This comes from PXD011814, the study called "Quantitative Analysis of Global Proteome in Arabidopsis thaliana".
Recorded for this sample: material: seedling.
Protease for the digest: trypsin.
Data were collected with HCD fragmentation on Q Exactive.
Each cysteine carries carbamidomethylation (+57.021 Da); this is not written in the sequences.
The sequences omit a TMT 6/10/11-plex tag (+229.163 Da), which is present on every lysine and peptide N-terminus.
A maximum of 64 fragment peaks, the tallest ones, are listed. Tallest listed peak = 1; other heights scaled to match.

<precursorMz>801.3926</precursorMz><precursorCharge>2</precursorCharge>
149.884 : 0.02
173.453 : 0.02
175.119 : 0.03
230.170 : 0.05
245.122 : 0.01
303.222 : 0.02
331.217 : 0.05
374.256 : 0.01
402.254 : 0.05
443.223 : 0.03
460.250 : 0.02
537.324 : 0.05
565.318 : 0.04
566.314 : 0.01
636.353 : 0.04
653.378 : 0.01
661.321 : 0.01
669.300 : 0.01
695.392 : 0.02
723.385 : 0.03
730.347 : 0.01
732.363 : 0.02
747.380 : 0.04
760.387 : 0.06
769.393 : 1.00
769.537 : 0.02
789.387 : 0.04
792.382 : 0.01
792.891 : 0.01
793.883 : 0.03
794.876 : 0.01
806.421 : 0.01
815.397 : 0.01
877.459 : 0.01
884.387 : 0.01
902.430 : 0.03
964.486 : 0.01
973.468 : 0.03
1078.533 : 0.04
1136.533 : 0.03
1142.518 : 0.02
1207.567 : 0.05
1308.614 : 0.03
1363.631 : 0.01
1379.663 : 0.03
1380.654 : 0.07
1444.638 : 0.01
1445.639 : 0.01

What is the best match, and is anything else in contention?
TAYASM(ox)ASNPTSR (prob. 99%)

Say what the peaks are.
y1 = 175.119 | whole tag = 230.170 | y2-NH3 = 245.122 | a1 = 303.222 | b1 = 331.217 | a2 = 374.256 | b2 = 402.254 | y4-NH3 = 443.223 | y4 = 460.250 | a3 = 537.324 | b3 = 565.318 | b4 = 636.353 | y6 = 661.321 | a5 = 695.392 | b5 = 723.385 | y7 = 732.363 | precursor-CH4SO^2 = 769.393 | precursor-H2O^2 = 792.382 | precursor-H2O^2 iso1 = 792.891 | b6-CH4SO = 806.421 | y8-CH4SO = 815.397 | b7-CH4SO = 877.459 | y9-CH4SO = 902.430 | b8-CH4SO = 964.486 | y10-CH4SO = 973.468 | b9-CH4SO = 1078.533 | y11-CH4SO = 1136.533 | b9 = 1142.518 | y12-CH4SO = 1207.567

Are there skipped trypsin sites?
No site was missed.

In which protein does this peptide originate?
Class V chitinase (ChiC, O81862), residues 104 to 116 (shared; other genes: 3).

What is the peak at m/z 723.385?
Ion: b5. m/z: 723.385. Corresponds to the first 5 residues (TAYAS), charge 1+.